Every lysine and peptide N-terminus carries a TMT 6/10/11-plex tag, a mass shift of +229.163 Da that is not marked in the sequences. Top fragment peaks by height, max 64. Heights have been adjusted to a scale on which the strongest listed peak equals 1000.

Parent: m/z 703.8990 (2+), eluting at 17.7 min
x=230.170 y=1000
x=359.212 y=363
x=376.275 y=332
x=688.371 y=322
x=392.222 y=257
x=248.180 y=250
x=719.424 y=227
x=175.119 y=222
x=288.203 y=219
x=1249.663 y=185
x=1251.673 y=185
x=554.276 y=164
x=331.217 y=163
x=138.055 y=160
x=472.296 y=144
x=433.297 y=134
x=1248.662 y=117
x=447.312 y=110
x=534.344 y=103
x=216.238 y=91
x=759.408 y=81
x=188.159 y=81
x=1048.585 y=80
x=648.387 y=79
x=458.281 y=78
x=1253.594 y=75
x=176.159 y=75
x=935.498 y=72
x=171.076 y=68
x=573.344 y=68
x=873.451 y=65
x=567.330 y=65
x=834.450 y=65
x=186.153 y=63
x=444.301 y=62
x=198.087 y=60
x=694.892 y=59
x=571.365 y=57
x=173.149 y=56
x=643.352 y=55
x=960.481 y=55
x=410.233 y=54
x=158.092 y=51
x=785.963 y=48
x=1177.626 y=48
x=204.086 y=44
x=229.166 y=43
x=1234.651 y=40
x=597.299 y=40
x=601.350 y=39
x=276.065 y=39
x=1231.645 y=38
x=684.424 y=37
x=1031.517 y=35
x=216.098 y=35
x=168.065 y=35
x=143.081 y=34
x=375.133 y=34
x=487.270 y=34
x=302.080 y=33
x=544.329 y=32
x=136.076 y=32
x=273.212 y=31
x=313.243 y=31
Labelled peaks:
mz,ion
376.275,y1
447.312,y2
534.344,y3
648.387,y4
719.424,y5
834.450,y6
935.498,y7
1048.585,y8
359.212,b1
472.296,b2
573.344,b3
688.371,b4
759.408,b5
873.451,b6
960.481,b7
1031.517,b8
331.217,a1
444.301,a2
694.892,parent-H2O++
230.170,intact tag
Suggested sequence: Q[Deamidated]LTDANSAK
Certainty: 99%
Other contenders: -
Modifications: deamidation on Q1
Theoretical neutral mass: 1405.7819 Da
Mass error: +1.1 ppm
Bonds covered: 8 of 8
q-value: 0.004
Order not shown by the fragments: none

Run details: The specimen is from Haliotis discus hannai. Sample details: run type: fraction series; material: cerebral ganglion; time of day: 00:00 (group D) and 12:00 (group L) mixed in TMT set. Digested with trypsin. Precursors were fragmented using HCD; instrument: LTQ FT.